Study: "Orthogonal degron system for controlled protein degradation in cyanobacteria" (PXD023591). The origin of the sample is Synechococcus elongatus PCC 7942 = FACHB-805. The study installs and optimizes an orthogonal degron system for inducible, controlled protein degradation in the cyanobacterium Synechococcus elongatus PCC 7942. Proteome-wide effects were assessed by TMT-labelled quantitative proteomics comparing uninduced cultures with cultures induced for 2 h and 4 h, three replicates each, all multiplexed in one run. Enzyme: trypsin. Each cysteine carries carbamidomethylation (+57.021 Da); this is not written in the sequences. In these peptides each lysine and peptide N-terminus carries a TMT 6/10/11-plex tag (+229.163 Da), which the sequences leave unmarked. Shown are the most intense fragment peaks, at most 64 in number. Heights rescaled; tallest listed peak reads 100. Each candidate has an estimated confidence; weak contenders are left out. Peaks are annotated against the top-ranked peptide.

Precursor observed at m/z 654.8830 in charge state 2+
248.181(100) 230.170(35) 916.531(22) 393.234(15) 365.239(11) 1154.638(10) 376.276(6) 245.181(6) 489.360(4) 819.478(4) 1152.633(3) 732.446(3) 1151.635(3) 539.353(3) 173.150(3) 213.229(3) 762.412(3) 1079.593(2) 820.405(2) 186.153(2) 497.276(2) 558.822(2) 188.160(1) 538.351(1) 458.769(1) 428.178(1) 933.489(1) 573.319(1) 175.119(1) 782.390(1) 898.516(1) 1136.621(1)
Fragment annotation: 376.28 [y1]; 489.36 [y2]; 732.45 [y5]; 819.48 [y6]; 916.53 [y7]; 458.77 [y7^2]; 393.23 [b1]; 820.41 [b6]; 933.49 [b7]; 898.52 [y7-18]; 365.24 [a1]; 428.18 [int PSGGE]; 230.17 [intact tag]
Best match: YPSGGELK
Confidence in the match: 99%
Other contenders: none close
Modified residues: only the fixed ones
Molecular formula: C54[13C]8H99N11[15N]2O17
Calculated mass: 1307.7491 Da
Error: +1.8 ppm
Intensity explained: 42%
Bonds covered: 5 of 7
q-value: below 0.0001
Precursor neutral mass: 1307.751 Da
Residues whose order the peaks leave open: G4-E6